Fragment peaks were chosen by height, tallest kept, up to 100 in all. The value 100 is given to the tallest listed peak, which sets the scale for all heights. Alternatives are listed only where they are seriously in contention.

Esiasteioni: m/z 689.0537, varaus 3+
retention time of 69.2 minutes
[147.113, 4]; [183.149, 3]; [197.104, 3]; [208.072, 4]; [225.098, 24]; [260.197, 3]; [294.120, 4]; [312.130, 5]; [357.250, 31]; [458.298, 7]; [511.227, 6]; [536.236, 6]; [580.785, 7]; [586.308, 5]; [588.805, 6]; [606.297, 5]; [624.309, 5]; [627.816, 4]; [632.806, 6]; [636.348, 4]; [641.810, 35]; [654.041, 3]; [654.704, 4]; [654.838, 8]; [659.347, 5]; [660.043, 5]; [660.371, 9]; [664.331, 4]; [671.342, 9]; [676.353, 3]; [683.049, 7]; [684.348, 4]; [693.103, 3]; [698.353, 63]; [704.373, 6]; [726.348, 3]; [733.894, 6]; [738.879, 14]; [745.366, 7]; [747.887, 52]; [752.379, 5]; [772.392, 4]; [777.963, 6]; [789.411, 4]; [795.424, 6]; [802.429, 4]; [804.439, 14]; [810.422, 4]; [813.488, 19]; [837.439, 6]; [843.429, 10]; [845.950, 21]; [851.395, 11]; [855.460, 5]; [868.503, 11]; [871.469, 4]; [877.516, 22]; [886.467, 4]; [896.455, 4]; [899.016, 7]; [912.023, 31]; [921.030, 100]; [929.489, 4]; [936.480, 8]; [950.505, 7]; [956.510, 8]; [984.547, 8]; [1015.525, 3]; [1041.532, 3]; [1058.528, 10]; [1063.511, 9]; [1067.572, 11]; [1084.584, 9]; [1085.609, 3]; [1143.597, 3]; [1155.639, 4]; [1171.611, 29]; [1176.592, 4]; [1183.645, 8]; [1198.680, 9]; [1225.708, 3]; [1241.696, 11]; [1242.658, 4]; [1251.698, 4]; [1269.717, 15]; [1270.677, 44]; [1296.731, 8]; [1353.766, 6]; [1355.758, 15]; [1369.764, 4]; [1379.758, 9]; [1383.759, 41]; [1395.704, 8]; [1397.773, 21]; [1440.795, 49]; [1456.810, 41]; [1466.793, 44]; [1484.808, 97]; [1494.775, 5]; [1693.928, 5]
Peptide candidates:
1) SHSQAINTDRTALVLTPLK (confident)
PTMs: none
Calculated mass: 2064.1328 Da
Error: +3.2 ppm
Share of listed intensity explained: 41%
Bonds covered: 14 of 18
From protein: Amelogenin, X isoform (Amelx, P63277)
Species: Mus musculus
Order not shown by the fragments: N7-T11
Ion assignments: 147.11 y1+; 260.20 y2+; 357.25 y3+; 458.30 y4+; 777.96 y14++; 813.49 y15++; 877.52 y16++; 921.03 y17++; 660.04 y18+++; 225.10 b2+; 312.13 b3+; 511.23 b5+; 624.31 b6+; 606.30 b11++; 641.81 b12++; 1395.70 b13+; 698.35 b13++; 1494.78 b14+; 747.89 b14++; 868.50 y16-H2O++; 912.02 y17-H2O++; 294.12 b3-H2O+; 632.81 b12-H2O++; 738.88 b14-H2O++; 795.42 b15-H2O++; 845.95 b16-H2O++; 197.10 a2+; 683.05 p-H2O+++; 660.37 y18+++ iso1

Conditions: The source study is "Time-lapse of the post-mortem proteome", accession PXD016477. The specimen is from Mus musculus. Conditions of this sample: strain: CBB6F1; material: mandible (dentary); genotype: wild type; treatment: post-mortem at 21 °C; time: 24 h post-mortem. The digestion used trypsin. The data come from Q Exactive.